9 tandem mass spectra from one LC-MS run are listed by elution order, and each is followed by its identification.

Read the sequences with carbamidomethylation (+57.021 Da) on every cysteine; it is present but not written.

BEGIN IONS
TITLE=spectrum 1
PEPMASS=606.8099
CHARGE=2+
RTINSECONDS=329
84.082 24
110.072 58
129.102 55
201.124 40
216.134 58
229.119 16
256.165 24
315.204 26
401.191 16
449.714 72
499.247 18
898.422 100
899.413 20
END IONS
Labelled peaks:
m/z 84.08: K-NH3 immonium
m/z 110.07: H immonium
m/z 216.13: b2
m/z 315.20: b3
m/z 401.19: y6++
m/z 449.71: y7++
m/z 499.25: y8++
m/z 898.42: y7
Potential peptides:
- SKVPHMDKDR (good, 90%)
Calculated mass: 1211.6081 Da
Matched intensity: 71%
Protein match: Histidine ammonia-lyase (hutH, Q1D6R1)
Residues: 472-481
Measured neutral mass: 1211.605 Da

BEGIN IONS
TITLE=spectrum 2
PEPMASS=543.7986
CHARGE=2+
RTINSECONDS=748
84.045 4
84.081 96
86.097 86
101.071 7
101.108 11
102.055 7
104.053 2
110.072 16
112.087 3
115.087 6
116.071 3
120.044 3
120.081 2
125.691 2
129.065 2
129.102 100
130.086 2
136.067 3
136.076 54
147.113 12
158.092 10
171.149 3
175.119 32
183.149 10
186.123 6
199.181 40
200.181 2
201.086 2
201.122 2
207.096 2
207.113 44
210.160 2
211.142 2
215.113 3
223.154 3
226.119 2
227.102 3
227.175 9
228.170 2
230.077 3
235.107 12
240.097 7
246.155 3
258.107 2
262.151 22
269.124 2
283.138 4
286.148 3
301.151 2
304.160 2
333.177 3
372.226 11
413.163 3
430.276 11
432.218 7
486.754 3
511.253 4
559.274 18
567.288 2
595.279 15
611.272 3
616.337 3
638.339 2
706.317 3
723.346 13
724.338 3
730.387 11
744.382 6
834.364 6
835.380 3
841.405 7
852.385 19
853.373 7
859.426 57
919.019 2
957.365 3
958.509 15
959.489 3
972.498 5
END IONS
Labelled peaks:
m/z 84.05: E-H2O immonium
m/z 84.08: K-NH3 immonium
m/z 86.10: L/I immonium
m/z 101.11: a1
m/z 102.06: E immonium
m/z 112.09: R-NH3 immonium
m/z 158.09: y1-NH3
m/z 175.12: y1
m/z 210.16: b2-H2O
m/z 211.14: b2-NH3
m/z 228.17: b2
m/z 246.16: y2
m/z 258.11: int ADA
m/z 430.28: y4
m/z 616.34: y6
m/z 730.39: y7
m/z 841.41: y8-H2O
m/z 859.43: y8
m/z 958.51: y9
Potential peptides:
- KVENADALAR (firm, 99%)
Calculated mass: 1085.5829 Da
Matched intensity: 40%
Protein match: Peptidase, S1C (Protease Do) subfamily (MXAN_2995, Q1D819)
Residues: 454-463
Measured neutral mass: 1085.583 Da

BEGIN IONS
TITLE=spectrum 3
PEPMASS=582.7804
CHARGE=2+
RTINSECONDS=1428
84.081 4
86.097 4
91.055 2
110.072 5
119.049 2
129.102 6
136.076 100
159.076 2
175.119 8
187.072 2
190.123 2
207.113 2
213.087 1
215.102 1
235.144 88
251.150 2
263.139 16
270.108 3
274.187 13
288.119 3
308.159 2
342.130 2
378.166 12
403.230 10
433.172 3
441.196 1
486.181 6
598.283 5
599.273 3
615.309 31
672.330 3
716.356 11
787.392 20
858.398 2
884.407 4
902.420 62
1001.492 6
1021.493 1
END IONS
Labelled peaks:
m/z 136.08: Y immonium
m/z 159.08: int DA-CO
m/z 175.12: y1
m/z 187.07: int DA
m/z 213.09: int PD
m/z 215.10: int VD
m/z 235.14: a2
m/z 263.14: b2
m/z 270.11: int DAT-H2O
m/z 274.19: y2
m/z 288.12: int DAT
m/z 308.16: y5++
m/z 342.13: int PDE
m/z 378.17: b3
m/z 403.23: y3
m/z 441.20: int PDEV
m/z 598.28: y5-NH3
m/z 615.31: y5
m/z 716.36: y6
m/z 787.39: y7
m/z 884.41: y8-H2O
m/z 902.42: y8
m/z 1001.49: y9
Potential peptides:
- YVDATPDEVR (firm, 99%)
Calculated mass: 1163.5459 Da
Matched intensity: 90%
Protein match: Lipoprotein, BMP family (MXAN_5711, Q1D0H4)
Residues: 80-89
Measured neutral mass: 1163.546 Da

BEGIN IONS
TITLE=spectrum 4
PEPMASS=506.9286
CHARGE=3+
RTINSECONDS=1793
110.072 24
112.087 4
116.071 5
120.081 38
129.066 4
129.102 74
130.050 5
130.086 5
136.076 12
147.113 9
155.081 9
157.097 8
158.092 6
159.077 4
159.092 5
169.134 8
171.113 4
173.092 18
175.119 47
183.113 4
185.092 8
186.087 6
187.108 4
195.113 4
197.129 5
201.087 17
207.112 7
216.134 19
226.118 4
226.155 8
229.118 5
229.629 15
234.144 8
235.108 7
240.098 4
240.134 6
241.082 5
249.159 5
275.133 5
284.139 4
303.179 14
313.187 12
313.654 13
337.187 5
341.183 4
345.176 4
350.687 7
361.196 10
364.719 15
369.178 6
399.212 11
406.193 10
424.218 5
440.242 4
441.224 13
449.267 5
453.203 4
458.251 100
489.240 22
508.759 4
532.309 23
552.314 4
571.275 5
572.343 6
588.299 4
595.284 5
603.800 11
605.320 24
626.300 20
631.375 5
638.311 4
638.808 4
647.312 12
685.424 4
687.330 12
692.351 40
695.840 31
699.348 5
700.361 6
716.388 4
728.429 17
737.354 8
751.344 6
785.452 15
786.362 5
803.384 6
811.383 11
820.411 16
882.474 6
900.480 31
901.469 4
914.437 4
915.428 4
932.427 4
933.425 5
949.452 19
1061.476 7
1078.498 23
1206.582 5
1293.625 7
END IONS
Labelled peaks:
m/z 112.09: R-NH3 immonium
m/z 120.08: F immonium
m/z 157.10: b3++
m/z 158.09: y1-NH3
m/z 159.09: W immonium
m/z 175.12: y1
m/z 185.09: int PS
m/z 207.11: int SF-CO
m/z 216.13: int SK
m/z 226.16: b2
m/z 229.63: y3++
m/z 235.11: int SF
m/z 284.14: int PW
m/z 313.19: b3
m/z 341.18: b6-H2O++
m/z 345.18: int SKE
m/z 361.20: y2
m/z 440.24: y3-H2O
m/z 441.22: y3-NH3
m/z 458.25: y3
m/z 552.31: b5-H2O
m/z 571.28: b10-NH3++
m/z 588.30: y4-NH3
m/z 595.28: y9-NH3++
m/z 603.80: y9++
m/z 605.32: y4
m/z 638.31: y10-H2O++
m/z 638.81: y10-NH3++
m/z 647.31: y10++
m/z 687.33: y11-NH3++
m/z 692.35: y5
m/z 695.84: y11++
m/z 803.38: y6-NH3
m/z 820.41: y6
m/z 932.43: y7-NH3
m/z 949.45: y7
m/z 1061.48: y8-NH3
m/z 1078.50: y8
m/z 1206.58: y9
m/z 1293.63: y10
Potential peptides:
- KPSKEEQSFPWR (firm, 99%)
Calculated mass: 1517.7627 Da
Matched intensity: 50%
Protein match: LysM domain protein (MXAN_3001, Q1D813)
Residues: 356-367
Measured neutral mass: 1517.764 Da

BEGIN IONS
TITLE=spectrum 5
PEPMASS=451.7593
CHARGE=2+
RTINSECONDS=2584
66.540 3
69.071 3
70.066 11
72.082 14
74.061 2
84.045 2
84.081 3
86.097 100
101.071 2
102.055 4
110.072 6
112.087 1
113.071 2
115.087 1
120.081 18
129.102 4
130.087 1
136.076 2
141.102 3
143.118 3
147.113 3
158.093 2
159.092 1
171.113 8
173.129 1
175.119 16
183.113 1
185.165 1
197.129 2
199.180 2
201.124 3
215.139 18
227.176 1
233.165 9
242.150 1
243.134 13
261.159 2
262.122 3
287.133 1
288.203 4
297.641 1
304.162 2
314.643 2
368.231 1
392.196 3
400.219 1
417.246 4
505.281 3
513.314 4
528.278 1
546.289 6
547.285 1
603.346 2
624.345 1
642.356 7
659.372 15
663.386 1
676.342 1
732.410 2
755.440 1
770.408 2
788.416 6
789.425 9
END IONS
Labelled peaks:
m/z 84.05: E-H2O immonium
m/z 86.10: L/I immonium
m/z 102.06: E immonium
m/z 112.09: R-NH3 immonium
m/z 158.09: y1-NH3
m/z 175.12: y1
m/z 215.14: a2
m/z 243.13: b2
m/z 287.13: y2-NH3
m/z 304.16: y2
m/z 400.22: y3-NH3
m/z 417.25: y3
m/z 528.28: y4-H2O
m/z 546.29: y4
m/z 659.37: y5
m/z 770.41: y6-H2O
m/z 788.42: y6
Potential peptides:
- IEIEIER at M+1 (good, 90%)
Calculated mass: 900.4916 Da
Matched intensity: 55%
Measured neutral mass: 901.504 Da (M+1 peak)
Looks chimeric with: LGAGVLGGMK, 2+, precursor 451.76. Ions: y1 147.11, b2 171.11, b3 242.15, y4 392.20, y5 505.28, y8 732.41, y9 789.43

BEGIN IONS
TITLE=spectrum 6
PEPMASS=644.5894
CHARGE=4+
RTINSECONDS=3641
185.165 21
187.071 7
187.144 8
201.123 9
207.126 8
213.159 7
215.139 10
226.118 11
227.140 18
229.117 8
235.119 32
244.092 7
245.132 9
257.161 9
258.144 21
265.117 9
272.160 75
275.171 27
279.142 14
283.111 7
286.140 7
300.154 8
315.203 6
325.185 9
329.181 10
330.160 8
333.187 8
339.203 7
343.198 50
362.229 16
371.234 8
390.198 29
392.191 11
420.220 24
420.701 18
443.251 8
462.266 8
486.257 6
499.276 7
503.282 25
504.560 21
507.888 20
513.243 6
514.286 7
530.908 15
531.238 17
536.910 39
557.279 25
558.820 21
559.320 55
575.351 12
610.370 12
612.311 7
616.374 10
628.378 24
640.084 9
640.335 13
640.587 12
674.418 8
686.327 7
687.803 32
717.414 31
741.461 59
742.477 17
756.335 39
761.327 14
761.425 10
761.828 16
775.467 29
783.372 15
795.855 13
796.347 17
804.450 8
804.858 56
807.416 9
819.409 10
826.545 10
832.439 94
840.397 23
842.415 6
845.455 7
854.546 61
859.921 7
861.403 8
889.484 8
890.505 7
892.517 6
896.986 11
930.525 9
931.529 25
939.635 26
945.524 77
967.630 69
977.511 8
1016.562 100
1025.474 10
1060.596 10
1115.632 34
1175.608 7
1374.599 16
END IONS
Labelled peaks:
m/z 258.14: int LSG
m/z 272.16: int GLT
m/z 279.14: y5++
m/z 333.19: y3
m/z 362.23: b7-H2O++
m/z 371.23: b7++
m/z 392.19: y7++
m/z 420.22: y4
m/z 420.70: y8++
m/z 504.56: y14+++
m/z 513.24: y10++
m/z 536.91: y15+++
m/z 557.28: y5
m/z 610.37: b6-H2O
m/z 628.38: b6
m/z 640.08: p-H2O++++
m/z 640.34: p-NH3++++
m/z 640.59: p-NH3++++ isotope
m/z 686.33: y6
m/z 687.80: y13++
m/z 741.46: b7
m/z 756.34: y14++
m/z 783.37: y7
m/z 795.86: y15-H2O++
m/z 796.35: y15-NH3++
m/z 804.45: b15++
m/z 804.86: y15++
m/z 826.55: a8
m/z 840.40: y8
m/z 854.55: b8
m/z 861.40: y16++
m/z 896.99: b17++
m/z 939.64: a9
m/z 945.52: b18++
m/z 967.63: b9
m/z 1025.47: y10
m/z 1374.60: y13
Potential peptides:
- RLSGLTLLLPHGYEGQGPEHSSAR (firm, 99%)
Calculated mass: 2574.3303 Da
Matched intensity: 47%
Protein match: oxoglutarate dehydrogenase (succinyl-transferring) (sucA, Q1CZK3)
Residues: 733-756
Measured neutral mass: 2574.328 Da

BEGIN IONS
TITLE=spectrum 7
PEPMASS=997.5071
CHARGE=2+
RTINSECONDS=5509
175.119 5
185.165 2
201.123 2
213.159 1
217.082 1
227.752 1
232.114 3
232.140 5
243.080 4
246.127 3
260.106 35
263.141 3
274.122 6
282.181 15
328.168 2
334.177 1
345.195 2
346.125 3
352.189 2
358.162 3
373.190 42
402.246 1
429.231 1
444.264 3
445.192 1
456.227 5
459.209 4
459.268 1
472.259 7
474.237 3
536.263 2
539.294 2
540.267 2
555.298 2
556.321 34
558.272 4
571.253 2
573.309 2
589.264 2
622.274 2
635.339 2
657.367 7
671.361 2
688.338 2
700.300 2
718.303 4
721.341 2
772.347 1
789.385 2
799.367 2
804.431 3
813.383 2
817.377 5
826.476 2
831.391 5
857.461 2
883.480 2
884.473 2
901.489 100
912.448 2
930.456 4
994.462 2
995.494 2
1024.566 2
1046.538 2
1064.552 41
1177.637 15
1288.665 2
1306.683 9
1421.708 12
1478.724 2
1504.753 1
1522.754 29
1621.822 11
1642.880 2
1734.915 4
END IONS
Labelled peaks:
m/z 175.12: y1
m/z 185.17: int LV-CO
m/z 201.12: int VT
m/z 213.16: int LV
m/z 217.08: int TD
m/z 232.11: a2
m/z 232.14: y2
m/z 246.13: int CL-CO
m/z 260.11: b2
m/z 274.12: int CL
m/z 345.20: a3
m/z 346.13: int TDE
m/z 358.16: int DEL
m/z 373.19: b3
m/z 402.25: y4
m/z 429.23: int LVTD
m/z 444.26: a4
m/z 445.19: int VTDE
m/z 459.21: int TDEL
m/z 459.27: y5
m/z 472.26: b4
m/z 474.24: int CLVT
m/z 539.29: y6-NH3
m/z 555.30: b5-H2O
m/z 556.32: y6
m/z 573.31: b5
m/z 657.37: y7
m/z 688.34: b6
m/z 789.39: a7
m/z 799.37: b7-H2O
m/z 804.43: y8
m/z 817.38: b7
m/z 883.48: y9-H2O
m/z 901.49: y9
m/z 912.45: b8-H2O
m/z 930.46: b8
m/z 1046.54: y10-H2O
m/z 1064.55: y10
m/z 1177.64: y11
m/z 1288.67: y12-H2O
m/z 1306.68: y12
m/z 1421.71: y13
m/z 1504.75: y14-H2O
m/z 1522.75: y14
m/z 1621.82: y15
m/z 1734.92: y16
Potential peptides:
- VCLVTDELYPFTPGGIGR (firm, 99%)
Calculated mass: 1992.9979 Da
Matched intensity: 84%
Protein match: Glycosyl transferase, group 2 family protein (MXAN_4619, Q1D3I6)
Residues: 6-23
Measured neutral mass: 1993.000 Da

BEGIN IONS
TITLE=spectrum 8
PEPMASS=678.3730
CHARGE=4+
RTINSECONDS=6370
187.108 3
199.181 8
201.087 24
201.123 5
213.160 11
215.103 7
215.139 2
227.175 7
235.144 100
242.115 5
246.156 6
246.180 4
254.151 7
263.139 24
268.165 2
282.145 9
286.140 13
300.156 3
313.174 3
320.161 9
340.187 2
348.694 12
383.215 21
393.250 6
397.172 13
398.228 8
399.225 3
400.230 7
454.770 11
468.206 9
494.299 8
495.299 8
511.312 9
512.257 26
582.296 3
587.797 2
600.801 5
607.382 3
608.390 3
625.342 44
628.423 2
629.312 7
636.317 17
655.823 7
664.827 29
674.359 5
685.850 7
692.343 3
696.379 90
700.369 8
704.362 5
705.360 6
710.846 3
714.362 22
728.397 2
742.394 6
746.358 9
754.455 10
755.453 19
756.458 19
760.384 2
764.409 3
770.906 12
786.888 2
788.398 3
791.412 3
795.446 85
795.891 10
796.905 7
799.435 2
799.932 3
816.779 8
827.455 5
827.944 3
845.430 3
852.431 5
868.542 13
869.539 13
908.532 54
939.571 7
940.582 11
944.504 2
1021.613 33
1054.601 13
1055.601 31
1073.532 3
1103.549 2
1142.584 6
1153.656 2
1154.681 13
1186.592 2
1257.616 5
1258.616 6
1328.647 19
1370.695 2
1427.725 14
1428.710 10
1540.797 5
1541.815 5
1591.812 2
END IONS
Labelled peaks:
m/z 199.18: int LL-CO
m/z 201.12: int SL
m/z 213.16: int VL
m/z 227.18: int LL
m/z 235.14: a2
m/z 242.12: int GPS
m/z 246.16: y2
m/z 263.14: b2
m/z 286.14: int DAV
m/z 313.17: y5++
m/z 320.16: b3
m/z 340.19: int PEL
m/z 348.69: y6++
m/z 383.22: y3
m/z 398.23: y7++
m/z 399.23: int DAVL
m/z 454.77: y8++
m/z 511.31: y9++
m/z 512.26: y4
m/z 625.34: y5
m/z 696.38: y6
m/z 786.89: b14-H2O++
m/z 795.45: y7
m/z 795.89: b14++
m/z 816.78: y22+++
m/z 845.43: b15++
m/z 908.53: y8
m/z 1021.61: y9
Potential peptides:
- VYGPSLYRPELEDAVLLVALEHAR (firm, 99%)
Calculated mass: 2709.4490 Da
Matched intensity: 53%
Protein match: Nucleotidyltransferase family protein (MXAN_1047, Q1DDG5)
Residues: 216-239
Measured neutral mass: 2709.463 Da
Looks chimeric with: EAVDALFLTFVK, 2+, precursor 676.88. Ions: b2 201.09, y2 246.18, b3 300.16, y3 393.25, y4 494.30, y5 607.38, y6 754.46

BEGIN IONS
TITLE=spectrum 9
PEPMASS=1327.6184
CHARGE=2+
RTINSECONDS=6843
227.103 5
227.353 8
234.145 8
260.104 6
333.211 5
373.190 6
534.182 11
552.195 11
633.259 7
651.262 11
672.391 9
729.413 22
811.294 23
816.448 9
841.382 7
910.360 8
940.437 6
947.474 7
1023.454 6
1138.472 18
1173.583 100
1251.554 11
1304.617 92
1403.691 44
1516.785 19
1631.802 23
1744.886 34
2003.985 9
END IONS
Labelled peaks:
m/z 227.10: int PE
m/z 234.15: y2
m/z 260.10: int VC
m/z 333.21: y3
m/z 373.19: int CVL
m/z 534.18: b5-H2O
m/z 552.20: b5
m/z 633.26: b6-H2O
m/z 651.26: b6
m/z 672.39: y6
m/z 729.41: y7
m/z 811.29: b7
m/z 816.45: y8
m/z 910.36: b8
m/z 1023.45: b9
m/z 1138.47: b10
m/z 1173.58: y11
m/z 1251.55: b11
m/z 1304.62: y12
m/z 1403.69: y13
m/z 1516.79: y14
m/z 1631.80: y15
m/z 1744.89: y16
m/z 2003.99: y18
Potential peptides:
- SGEYDVCVLDLVMPEMSGPELVSK (firm, 99%)
Calculated mass: 2653.2325 Da
Matched intensity: 94%
Protein match: Response regulator (MXAN_0460, Q1DF43)
Residues: 169-192
Measured neutral mass: 2653.222 Da

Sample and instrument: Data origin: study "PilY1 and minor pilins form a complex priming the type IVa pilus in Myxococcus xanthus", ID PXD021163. The sample under study is from Myxococcus xanthus DK 1622. The sample: strain: DK1622 derivative. Peptides were generated by digestion with trypsin. Data were collected on Q Exactive.